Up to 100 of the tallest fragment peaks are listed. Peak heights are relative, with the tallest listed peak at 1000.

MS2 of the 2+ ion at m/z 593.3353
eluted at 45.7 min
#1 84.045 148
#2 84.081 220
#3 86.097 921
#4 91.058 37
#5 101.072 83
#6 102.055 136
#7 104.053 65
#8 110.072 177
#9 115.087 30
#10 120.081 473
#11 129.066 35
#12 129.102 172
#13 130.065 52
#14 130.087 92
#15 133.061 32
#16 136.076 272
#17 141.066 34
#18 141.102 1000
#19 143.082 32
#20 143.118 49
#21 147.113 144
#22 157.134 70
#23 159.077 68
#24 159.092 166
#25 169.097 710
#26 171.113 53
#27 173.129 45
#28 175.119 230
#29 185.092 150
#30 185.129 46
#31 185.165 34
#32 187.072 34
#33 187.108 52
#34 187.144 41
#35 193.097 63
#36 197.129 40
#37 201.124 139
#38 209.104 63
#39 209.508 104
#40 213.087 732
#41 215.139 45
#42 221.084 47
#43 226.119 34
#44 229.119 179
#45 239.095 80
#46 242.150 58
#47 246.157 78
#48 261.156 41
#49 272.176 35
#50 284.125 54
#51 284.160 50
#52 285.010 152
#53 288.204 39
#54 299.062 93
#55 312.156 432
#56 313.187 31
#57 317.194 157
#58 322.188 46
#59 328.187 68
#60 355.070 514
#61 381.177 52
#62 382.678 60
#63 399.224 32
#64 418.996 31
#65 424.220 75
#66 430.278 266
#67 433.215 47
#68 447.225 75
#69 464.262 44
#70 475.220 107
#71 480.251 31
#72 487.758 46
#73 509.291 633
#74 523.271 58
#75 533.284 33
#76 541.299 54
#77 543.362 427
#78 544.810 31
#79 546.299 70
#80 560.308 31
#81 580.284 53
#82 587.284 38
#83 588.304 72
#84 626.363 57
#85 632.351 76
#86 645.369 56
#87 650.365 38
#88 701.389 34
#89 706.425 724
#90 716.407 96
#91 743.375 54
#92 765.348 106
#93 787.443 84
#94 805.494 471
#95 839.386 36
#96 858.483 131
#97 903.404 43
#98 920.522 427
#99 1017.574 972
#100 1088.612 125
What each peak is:
m/z 175.119: y1
m/z 246.157: y2
m/z 317.194: y3
m/z 430.278: y4
m/z 543.362: y5
m/z 706.425: y6
m/z 805.494: y7
m/z 920.522: y8
m/z 1017.574: y9
m/z 509.291: y9(2+)
m/z 1088.612: y10
m/z 544.810: y10(2+)
m/z 169.097: b2
m/z 381.177: b4
m/z 480.251: b5
m/z 141.102: a2
m/z 115.087: internal-AA-CO
m/z 143.082: internal-AA
m/z 157.134: internal-LA-CO
m/z 185.092: internal-PD-CO
m/z 185.129: internal-LA
m/z 213.087: internal-PD
m/z 284.125: internal-APD
m/z 312.156: internal-PDV
m/z 475.220: internal-PDVY
m/z 588.304: internal-PDVYL
m/z 701.389: internal-PDVYLL
m/z 86.097: L/I immonium
m/z 136.076: Y immonium
Candidate: PAPDVYLLAAR
Reliability: very high
Chemical formula: C55H88N14O15; Calculated monoisotopic mass: 1184.6554 Da; Share of listed intensity explained: 61%; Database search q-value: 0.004; From protein: HAD family phosphatase (H16_A0174, Q0KF95); Location: 157-167; Precursor neutral mass: 1184.656 Da

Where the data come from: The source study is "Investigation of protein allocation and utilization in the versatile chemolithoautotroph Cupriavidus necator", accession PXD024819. In terms of species, the sample is from Cupriavidus necator H16. Conditions of this sample: strain: H16 (DSM 428); genome: GCA_000009285.2; material: whole cells; setting: chemostat steady state; medium: minimal medium, ammonium limitation (fructose carbon source); dilution rate: 0.25 per hour. Protein digestion was performed with trypsin. Instrument: Q Exactive HF, HCD.